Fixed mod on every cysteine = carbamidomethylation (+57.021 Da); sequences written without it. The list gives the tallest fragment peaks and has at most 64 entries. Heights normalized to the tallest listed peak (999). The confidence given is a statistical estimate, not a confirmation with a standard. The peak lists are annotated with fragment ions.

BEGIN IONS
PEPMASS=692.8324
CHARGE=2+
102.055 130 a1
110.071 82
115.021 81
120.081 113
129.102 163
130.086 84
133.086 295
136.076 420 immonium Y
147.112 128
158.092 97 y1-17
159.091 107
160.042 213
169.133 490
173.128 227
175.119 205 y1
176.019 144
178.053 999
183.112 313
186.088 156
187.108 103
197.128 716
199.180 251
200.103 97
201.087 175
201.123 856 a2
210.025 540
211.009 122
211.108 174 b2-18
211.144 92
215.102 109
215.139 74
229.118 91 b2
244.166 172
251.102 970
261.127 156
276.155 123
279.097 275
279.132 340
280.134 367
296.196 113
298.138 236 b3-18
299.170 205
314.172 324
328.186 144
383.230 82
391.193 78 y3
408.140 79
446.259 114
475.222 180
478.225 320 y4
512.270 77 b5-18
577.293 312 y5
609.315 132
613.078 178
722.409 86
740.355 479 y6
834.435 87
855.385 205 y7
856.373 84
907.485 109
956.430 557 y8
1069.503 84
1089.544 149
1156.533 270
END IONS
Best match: EVSLTDYVSSER (99%)
Molecular formula: C58H93N15O24 | Error: -1.1 ppm | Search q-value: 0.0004 | Protein: 85/88 kDa calcium-independent phospholipase A2 (Pla2g6, P97819) | Location: 26-37 | Taxon: Mus musculus | Precursor neutral mass: 1383.650 Da

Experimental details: Derived from Mus musculus. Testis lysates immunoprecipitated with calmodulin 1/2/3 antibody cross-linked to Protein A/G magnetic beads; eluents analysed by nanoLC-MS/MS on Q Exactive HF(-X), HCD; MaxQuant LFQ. Sample details: strain: C57BL/6J; material: testis; time: 8 weeks of age; extract: calmodulin immunoprecipitation eluate. Proteolysis was carried out with trypsin. Acquisition was done on Q Exactive HF. The peak lists were processed by MaxQuant, which moves fragments of known charge to their 1+ m/z.